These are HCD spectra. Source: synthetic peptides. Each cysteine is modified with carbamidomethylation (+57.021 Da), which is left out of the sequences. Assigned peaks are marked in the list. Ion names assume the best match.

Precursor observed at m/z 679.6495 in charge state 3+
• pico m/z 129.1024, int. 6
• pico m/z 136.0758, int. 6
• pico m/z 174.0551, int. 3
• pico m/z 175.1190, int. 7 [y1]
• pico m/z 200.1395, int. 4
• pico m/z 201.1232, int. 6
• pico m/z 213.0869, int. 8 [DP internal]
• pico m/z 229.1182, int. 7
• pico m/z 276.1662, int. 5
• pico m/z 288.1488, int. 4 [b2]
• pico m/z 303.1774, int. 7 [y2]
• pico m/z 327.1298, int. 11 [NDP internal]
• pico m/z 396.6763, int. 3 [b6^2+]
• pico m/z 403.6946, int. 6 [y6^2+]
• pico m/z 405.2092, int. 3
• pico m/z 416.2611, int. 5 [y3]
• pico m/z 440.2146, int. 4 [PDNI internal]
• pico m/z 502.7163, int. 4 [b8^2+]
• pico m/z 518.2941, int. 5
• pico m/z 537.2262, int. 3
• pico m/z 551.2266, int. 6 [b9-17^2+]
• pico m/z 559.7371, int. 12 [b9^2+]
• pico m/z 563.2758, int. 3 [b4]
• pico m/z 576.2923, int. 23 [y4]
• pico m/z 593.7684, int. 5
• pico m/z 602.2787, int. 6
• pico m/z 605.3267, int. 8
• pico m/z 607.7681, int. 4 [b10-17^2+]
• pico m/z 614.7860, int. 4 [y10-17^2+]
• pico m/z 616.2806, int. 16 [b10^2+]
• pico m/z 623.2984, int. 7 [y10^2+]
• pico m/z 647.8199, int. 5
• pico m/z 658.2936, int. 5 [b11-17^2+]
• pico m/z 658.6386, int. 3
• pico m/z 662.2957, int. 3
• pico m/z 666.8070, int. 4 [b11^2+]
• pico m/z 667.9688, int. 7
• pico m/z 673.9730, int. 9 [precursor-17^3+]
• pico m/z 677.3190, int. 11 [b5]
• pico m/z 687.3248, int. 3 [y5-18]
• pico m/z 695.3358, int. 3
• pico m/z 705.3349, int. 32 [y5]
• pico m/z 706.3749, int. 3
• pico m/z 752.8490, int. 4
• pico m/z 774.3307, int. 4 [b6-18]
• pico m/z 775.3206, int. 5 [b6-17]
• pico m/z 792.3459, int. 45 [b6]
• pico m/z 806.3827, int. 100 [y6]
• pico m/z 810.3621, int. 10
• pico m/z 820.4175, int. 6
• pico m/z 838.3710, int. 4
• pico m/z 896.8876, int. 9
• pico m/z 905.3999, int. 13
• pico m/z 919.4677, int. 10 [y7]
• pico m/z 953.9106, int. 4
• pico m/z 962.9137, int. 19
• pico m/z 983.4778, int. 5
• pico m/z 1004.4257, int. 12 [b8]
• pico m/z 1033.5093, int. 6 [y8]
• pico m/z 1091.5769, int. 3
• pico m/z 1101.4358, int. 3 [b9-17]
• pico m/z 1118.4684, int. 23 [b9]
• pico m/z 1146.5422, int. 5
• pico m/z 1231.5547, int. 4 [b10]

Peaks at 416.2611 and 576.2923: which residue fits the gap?
It works out to 160.0312, which fits cysteine (C) with carbamidomethylation (residue mass 160.0306).

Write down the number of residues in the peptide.
Length: 16 residues.

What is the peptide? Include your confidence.
- MRQFNDPDNITECLQR	confident, 99%